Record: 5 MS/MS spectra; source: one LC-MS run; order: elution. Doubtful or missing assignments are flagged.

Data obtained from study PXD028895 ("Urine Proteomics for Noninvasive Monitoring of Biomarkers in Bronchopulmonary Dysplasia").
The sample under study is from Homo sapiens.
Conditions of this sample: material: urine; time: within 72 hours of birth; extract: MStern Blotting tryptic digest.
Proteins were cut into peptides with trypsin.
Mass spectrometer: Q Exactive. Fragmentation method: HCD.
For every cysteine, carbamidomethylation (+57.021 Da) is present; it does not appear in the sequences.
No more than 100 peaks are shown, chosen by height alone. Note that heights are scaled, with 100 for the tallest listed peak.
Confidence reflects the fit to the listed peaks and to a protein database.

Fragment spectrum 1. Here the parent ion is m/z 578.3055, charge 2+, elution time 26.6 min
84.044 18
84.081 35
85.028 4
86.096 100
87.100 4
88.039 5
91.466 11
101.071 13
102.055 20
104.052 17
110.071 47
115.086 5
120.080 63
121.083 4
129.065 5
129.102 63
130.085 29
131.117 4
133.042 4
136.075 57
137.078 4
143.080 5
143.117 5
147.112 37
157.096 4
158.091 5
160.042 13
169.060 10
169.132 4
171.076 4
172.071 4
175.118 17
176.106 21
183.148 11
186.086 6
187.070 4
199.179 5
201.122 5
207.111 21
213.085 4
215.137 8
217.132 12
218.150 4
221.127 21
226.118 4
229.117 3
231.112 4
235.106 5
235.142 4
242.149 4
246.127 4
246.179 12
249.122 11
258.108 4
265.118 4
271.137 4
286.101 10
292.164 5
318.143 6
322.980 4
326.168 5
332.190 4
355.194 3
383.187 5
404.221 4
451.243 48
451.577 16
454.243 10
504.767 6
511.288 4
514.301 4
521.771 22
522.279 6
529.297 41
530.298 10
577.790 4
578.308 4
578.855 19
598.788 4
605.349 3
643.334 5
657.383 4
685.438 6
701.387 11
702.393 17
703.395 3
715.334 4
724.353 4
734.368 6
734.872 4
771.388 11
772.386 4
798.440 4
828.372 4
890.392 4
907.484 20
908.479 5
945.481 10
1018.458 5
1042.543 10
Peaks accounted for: none
Putative IDs: no reliable match
Observed mass: 1154.596 Da

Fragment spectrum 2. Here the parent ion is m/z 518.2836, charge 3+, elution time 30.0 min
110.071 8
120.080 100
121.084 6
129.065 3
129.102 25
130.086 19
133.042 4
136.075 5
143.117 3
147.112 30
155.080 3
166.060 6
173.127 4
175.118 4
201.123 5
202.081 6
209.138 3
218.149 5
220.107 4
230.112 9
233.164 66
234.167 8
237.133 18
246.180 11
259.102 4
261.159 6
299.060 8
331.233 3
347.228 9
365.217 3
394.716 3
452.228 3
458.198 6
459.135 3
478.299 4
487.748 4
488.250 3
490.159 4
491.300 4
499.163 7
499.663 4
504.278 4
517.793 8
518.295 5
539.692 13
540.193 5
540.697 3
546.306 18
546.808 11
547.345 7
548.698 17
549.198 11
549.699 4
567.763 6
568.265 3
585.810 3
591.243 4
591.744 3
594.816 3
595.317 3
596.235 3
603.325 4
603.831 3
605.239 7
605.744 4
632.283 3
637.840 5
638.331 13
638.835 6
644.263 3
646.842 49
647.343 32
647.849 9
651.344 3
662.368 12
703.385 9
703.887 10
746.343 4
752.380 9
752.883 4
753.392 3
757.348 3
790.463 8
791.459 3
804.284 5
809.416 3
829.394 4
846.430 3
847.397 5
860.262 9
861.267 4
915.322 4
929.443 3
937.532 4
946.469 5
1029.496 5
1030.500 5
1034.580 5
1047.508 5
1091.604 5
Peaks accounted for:
147.112 → y1
246.180 → y2
347.228 → y3
547.345 → y5
662.368 → y6
790.463 → y7
937.532 → y8
1034.580 → y9
1091.604 → y10
546.306 → y10^2
603.325 → y11^2
646.842 → y12^2
703.385 → y13^2
261.159 → b2
129.102 → y1-H2O
130.086 → y1-NH3
594.816 → y11-NH3^2
637.840 → y12-H2O^2
638.331 → y12-NH3^2
746.343 → b7-NH3
233.164 → a2
155.080 → internal GP
173.127 → internal IS-CO
201.123 → internal IS
202.081 → internal SN
259.102 → internal SNG
488.250 → internal PFKD
120.080 → imm. F
121.084 → imm. F+i
234.167 → a2+i
546.808 → y10^2+i
595.317 → y11-NH3^2+i
603.831 → y11^2+i
638.835 → y12-NH3^2+i
647.343 → y12^2+i
647.849 → y12^2+2i
703.887 → y13^2+i
Putative IDs:
#1 FISNGPFKDTVTVK (confidence 0.99)
Modifications: none
Error: -0.5 ppm
Observed mass: 1551.829 Da

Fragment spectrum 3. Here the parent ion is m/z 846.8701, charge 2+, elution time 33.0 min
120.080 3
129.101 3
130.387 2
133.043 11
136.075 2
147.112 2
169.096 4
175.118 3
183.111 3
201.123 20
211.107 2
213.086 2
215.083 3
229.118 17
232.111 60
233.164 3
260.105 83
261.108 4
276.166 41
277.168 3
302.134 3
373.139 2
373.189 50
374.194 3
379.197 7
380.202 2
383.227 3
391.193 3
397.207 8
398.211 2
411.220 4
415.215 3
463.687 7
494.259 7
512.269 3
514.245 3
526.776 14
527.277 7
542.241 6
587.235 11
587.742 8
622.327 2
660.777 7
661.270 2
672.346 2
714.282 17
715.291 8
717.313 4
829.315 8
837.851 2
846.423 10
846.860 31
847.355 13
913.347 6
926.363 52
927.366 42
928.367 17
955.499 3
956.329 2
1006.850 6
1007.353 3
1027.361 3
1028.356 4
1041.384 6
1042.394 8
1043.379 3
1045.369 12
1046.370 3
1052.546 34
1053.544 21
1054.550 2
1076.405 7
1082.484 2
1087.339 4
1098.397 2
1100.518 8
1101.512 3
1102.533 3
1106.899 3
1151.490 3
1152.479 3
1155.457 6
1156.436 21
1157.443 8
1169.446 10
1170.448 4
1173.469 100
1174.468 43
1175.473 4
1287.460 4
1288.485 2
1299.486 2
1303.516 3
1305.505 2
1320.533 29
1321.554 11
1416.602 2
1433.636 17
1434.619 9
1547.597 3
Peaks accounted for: none
Putative IDs: no confident match
Observed mass: 1691.726 Da

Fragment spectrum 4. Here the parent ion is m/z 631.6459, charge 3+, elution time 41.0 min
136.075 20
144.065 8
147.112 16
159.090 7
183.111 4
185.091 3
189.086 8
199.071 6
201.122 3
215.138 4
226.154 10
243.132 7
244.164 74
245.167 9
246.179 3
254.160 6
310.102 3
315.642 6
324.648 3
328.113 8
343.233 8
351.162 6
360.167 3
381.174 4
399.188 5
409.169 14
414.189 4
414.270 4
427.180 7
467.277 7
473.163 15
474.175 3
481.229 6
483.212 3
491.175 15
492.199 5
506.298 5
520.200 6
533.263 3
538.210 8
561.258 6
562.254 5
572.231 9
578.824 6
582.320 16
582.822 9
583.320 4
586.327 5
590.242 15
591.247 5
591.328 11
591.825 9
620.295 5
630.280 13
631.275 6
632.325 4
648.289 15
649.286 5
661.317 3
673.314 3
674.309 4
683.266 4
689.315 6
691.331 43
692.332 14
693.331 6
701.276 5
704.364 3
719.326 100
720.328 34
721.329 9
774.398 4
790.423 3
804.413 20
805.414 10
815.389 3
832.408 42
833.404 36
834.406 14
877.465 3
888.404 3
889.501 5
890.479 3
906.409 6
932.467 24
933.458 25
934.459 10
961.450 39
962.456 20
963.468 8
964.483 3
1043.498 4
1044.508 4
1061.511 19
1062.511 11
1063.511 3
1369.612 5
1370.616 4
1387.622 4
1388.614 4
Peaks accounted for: none
Putative IDs: unknown
Observed mass: 1891.916 Da

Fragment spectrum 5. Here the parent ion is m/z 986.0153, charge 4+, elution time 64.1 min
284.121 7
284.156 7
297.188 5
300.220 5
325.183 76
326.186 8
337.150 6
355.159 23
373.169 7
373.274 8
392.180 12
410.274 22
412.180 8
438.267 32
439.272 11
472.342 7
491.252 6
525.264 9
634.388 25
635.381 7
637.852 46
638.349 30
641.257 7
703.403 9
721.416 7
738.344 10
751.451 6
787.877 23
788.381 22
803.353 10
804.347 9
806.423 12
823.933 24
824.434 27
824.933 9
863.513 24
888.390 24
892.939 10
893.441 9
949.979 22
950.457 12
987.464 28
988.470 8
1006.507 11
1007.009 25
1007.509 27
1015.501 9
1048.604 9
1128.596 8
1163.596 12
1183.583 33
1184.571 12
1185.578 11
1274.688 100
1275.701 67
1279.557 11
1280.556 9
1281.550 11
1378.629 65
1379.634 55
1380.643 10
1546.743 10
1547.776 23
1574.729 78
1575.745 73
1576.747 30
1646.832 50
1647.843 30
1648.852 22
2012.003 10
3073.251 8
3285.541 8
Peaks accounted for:
373.274 → y3
472.342 → y4
863.513 → y7
1048.604 → y9
1274.688 → y11
637.852 → y11^2
1646.832 → y15
823.933 → y15^2
392.180 → b3
1279.557 → b10
1378.629 → b11
738.344 → b12^2
1574.729 → b13
787.877 → b13^2
892.939 → b15^2
949.979 → b16^2
2012.003 → b17
1006.507 → b17^2
1546.743 → a13
284.121 → internal PEG
284.156 → internal PSV
325.183 → internal PLN
373.169 → internal PSST
412.180 → internal PEGQ
438.267 → internal PLNI
525.264 → internal PEGQL
634.388 → internal PVPLNI
326.186 → internal PLN+i
439.272 → internal PLNI+i
638.349 → y11^2+i
788.381 → b13^2+i
824.434 → y15^2+i
824.933 → y15^2+2i
893.441 → b15^2+i
1007.009 → b17^2+i
1007.509 → b17^2+2i
1275.701 → y11+i
1280.556 → b10+i
1281.550 → b10+2i
1379.634 → b11+i
1380.643 → b11+2i
1575.745 → b13+i
1576.747 → b13+2i
1647.843 → y15+i
1648.852 → y15+2i
Putative IDs:
#1 IYDPNNNRYEVPVPLNIPSVPSSTPEGQLYDVLIK (confidence 0.90)
Modifications: none
Error: +1.6 ppm
Observed mass: 3940.032 Da